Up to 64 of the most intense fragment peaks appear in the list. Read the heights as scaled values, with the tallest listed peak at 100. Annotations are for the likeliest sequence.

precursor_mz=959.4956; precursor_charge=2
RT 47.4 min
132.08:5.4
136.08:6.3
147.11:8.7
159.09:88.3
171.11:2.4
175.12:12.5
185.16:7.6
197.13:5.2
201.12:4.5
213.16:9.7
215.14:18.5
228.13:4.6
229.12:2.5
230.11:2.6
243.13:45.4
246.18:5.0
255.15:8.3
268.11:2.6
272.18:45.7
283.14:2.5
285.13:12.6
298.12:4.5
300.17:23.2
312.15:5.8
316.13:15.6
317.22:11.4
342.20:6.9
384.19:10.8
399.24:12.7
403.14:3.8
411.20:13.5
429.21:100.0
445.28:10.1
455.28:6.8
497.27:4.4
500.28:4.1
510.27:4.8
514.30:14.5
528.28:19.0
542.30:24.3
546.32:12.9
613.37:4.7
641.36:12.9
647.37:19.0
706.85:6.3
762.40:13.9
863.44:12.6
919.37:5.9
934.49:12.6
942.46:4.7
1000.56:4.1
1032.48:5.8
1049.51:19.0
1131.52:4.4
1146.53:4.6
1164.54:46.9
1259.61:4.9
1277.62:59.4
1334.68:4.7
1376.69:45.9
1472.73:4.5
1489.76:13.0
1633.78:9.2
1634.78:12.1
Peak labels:
- 147.11: y1
- 246.18: y2
- 317.22: y3
- 445.28: y4
- 546.32: y5
- 647.37: y6
- 762.40: y7
- 863.44: y8
- 934.49: y9
- 1049.51: y10
- 1164.54: y11
- 1277.62: y12
- 1376.69: y13
- 243.13: b2
- 429.21: b3
- 542.30: b4
- 641.36: b5
- 1032.48: y10-NH3
- 1146.53: y11-H2O
- 1259.61: y12-H2O
- 1472.73: y14-NH3
- 411.20: b3-H2O
- 215.14: a2
- 514.30: a4
- 613.37: a5
- 171.11: AV internal
- 185.16: IV-CO internal
- 201.12: LD-CO internal
- 213.16: IV internal
- 229.12: LD internal
- 230.11: TQ internal
- 272.18: WI-CO internal
- 298.12: EW-H2O internal
- 300.17: WI internal
- 316.13: EW internal
- 399.24: WIV internal
- 403.14: DDAT internal
- 528.28: EWIV internal
- 159.09: Imm-W
Possible identities:
  IEWIVLDDATDTTQAVK, probability 0.99
Elemental formula: C85H136N20O30
Calculated monoisotopic mass: 1916.9731 Da
Error: +1.8 ppm
Share of listed intensity explained: 82%
Bond coverage: 15 of 16
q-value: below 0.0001

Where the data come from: The peptides result from digestion with trypsin. Data were collected on Q Exactive.